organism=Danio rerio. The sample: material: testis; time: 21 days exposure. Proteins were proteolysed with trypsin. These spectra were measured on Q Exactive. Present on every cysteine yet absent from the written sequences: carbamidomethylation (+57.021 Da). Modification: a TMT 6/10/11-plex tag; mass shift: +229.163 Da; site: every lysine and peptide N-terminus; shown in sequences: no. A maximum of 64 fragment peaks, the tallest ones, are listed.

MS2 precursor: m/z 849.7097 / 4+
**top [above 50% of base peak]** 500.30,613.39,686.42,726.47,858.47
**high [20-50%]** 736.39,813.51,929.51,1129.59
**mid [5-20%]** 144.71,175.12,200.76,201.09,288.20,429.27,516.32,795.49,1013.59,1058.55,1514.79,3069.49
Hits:
1. QAAIISAEGDSQAALLIANSLAEAGDGLVELR 0.90
Calculated mass: 3394.8147 Da | Share of listed intensity explained: 91% | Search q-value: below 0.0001 | From protein: Prohibitin 1 isoform X1 (phb, A0AC58IDC6) | Precursor neutral mass: 3394.810 Da | Stretches of unproven order: Q1-A2, A7-E8, G9-I17, A18-L21, G25-D26, G27-L28, V29-E30
Peak identities: 175.12 (y1 +R), 288.20 (y2 +L), 516.32 (y4 +VE), 686.42 (y6 +GL), 858.47 (y8 +GD), 929.51 (y9 +A), 1058.55 (y10 +E), 1129.59 (y11 +A), 1514.79 (y15), 429.27 (b2 +QA), 500.30 (b3 +A), 613.39 (b4 +I), 726.47 (b5 +I), 813.51 (b6 +S), 1013.59 (b8 +AE), 795.49 (b6-18), 201.09 (internal AE)